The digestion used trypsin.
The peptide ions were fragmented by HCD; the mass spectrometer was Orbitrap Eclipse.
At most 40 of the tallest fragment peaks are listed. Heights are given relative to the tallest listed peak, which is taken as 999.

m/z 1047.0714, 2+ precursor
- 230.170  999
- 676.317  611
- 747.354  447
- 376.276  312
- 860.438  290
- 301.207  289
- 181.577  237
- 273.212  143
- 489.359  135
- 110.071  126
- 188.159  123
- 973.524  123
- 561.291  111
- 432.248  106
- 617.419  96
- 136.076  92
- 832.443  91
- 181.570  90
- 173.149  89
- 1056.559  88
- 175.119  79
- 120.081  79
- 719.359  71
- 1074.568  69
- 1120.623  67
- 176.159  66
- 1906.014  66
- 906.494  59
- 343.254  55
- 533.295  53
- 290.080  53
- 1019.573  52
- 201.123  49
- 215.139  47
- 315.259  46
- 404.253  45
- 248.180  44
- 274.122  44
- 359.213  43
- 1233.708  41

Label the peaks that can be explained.
376.276 = y1+, 489.359 = y2+, 617.419 = y3+, 906.494 = y5+, 1019.573 = y6+, 1120.623 = y7+, 1233.708 = y8+, 301.207 = b1+, 432.248 = b2+, 561.291 = b3+, 676.317 = b4+, 747.354 = b5+, 860.438 = b6+, 973.524 = b7+, 1074.568 = b8+, 1056.559 = b8-H2O+, 273.212 = a1+, 404.253 = a2+, 533.295 = a3+, 719.359 = a5+, 832.443 = a6+, 215.139 = internal LT, 274.122 = internal LC[Carbamidomethyl], 290.080 = internal C[Carbamidomethyl]E, 230.170 = intact tag

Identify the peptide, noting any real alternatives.
* [TMT6plex]-AMEDAILTLC[Carbamidomethyl]EQLK[TMT6plex] (prob. 99%)

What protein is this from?
Peroxisomal acyl-coenzyme A oxidase 3 (Acox3, Q9EPL9), residues 621 to 634.

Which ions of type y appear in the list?
y1, y2, y3, y5, y6, y7 and y8.

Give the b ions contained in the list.
b1, b2, b3, b4, b5, b6, b7 and b8.